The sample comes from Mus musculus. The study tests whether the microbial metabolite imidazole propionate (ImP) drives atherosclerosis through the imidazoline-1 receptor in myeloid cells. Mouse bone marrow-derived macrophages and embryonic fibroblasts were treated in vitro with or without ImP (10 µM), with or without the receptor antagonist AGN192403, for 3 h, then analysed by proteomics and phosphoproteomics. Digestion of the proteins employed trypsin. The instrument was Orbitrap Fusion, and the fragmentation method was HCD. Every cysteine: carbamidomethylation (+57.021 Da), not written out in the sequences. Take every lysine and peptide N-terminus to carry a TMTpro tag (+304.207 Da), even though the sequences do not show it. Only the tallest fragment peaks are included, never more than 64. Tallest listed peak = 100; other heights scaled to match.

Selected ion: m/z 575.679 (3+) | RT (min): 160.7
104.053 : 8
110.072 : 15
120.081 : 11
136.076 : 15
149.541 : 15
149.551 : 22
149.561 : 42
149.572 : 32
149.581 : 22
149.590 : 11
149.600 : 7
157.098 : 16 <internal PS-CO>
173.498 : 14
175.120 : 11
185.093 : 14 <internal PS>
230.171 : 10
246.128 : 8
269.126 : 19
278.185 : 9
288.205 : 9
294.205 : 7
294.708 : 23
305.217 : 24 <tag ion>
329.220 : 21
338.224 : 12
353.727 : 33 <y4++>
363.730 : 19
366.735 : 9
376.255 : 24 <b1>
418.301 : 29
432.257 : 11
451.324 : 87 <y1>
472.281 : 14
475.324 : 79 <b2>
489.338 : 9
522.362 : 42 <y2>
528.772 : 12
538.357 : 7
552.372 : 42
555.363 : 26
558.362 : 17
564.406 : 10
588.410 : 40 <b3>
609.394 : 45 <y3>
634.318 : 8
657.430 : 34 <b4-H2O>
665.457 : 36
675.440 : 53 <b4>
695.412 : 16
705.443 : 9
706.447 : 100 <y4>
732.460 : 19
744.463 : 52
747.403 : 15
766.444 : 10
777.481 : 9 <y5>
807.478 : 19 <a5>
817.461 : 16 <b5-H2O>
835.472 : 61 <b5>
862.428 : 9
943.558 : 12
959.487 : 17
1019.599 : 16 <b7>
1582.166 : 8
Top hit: AVLSCIAPSAK (firm)
Modifications: only the fixed ones
Theoretical neutral mass: 1724.0152 Da
Intensity explained: 48%
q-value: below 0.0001
Taxon: Mus musculus
Precursor neutral mass: 1724.015 Da
Order not shown by the fragments: none